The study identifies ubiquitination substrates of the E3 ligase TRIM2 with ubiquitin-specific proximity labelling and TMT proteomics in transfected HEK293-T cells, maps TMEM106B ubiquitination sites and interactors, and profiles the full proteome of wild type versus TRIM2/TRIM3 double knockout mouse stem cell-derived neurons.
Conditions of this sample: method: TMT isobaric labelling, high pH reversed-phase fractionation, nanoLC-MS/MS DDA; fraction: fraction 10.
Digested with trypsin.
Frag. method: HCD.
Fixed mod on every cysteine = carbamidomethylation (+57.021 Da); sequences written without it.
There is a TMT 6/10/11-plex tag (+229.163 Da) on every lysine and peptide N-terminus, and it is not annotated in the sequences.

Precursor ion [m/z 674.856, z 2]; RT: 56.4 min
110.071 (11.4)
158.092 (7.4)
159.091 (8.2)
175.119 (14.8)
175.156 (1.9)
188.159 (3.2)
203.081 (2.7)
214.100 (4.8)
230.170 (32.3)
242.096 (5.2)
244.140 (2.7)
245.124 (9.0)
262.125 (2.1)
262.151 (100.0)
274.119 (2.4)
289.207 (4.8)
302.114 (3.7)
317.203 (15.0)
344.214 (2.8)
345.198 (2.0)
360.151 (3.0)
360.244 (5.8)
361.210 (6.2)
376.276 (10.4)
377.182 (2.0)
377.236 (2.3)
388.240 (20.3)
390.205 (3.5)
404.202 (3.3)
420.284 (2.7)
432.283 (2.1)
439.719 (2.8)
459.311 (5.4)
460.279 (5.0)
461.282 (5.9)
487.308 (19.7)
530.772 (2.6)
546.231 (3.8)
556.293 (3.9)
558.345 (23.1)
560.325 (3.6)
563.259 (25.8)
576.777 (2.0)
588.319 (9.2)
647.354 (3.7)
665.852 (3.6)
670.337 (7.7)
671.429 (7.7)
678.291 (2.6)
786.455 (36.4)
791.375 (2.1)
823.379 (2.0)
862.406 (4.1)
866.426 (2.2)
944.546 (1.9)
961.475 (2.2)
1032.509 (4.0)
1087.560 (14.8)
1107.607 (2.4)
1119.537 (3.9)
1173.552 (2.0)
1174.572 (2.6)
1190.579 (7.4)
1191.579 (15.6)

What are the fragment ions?
158.092 (y1-NH3) | 159.091 (imm W) | 175.119 (y1) | 230.170 (intact tag) | 244.140 (y2-H2O) | 245.124 (y2-NH3) | 262.151 (y2) | 274.119 (DW-CO internal) | 289.207 (a1) | 302.114 (DW internal) | 317.203 (b1) | 360.151 (y3-NH3) | 360.244 (a2) | 377.182 (y3) | 388.240 (b2) | 459.311 (a3) | 487.308 (b3) | 546.231 (y4-NH3) | 558.345 (b4) | 563.259 (y4) | 665.852 (precursor-H2O++) | 671.429 (b5) | 678.291 (y5) | 786.455 (b6) | 791.375 (y6) | 862.406 (y7) | 961.475 (y8) | 1032.509 (y9) | 1087.560 (b8)

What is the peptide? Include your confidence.
* SAVALDWDSR | almost certain

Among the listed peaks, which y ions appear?
y1, y2, y3, y4, y5, y6, y7, y8 and y9.